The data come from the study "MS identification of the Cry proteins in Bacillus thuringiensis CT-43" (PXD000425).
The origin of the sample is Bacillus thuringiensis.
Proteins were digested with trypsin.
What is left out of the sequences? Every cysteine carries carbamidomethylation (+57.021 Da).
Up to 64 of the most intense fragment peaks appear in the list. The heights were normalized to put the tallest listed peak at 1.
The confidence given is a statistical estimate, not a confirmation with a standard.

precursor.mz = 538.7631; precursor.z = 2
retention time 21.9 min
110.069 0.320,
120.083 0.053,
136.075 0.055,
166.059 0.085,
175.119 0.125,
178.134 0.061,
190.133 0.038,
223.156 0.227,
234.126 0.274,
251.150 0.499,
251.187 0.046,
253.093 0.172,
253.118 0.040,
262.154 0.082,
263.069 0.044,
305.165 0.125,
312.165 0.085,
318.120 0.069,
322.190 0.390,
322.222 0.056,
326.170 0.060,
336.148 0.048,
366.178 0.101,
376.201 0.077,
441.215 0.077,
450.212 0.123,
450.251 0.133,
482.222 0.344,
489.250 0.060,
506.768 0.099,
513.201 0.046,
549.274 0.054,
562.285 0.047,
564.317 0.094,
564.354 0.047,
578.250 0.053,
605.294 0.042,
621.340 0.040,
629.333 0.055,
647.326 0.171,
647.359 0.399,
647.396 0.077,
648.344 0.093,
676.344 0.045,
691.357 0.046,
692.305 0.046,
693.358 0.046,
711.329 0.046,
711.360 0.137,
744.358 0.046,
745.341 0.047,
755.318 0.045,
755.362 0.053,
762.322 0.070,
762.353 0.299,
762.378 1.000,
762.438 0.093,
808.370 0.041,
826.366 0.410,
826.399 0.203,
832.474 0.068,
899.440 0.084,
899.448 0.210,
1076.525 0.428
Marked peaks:
762.378,y6-64
251.150,b2
1076.525,parent
826.366,y6
322.190,y2
482.222,y7^2
110.069,imm(H)
223.156,a2
711.360,y5
175.119,y1
305.165,y2-17
366.178,b3
506.768,parent-64^2
564.317,y4
899.440,y7-64
120.083,imm(F)
808.370,y6-18
Candidate peptides:
1) LHDM(+15.99)LEFR (0.99)
Formula: C47H73N13O14S | Monoisotopic mass: 1075.5121 Da | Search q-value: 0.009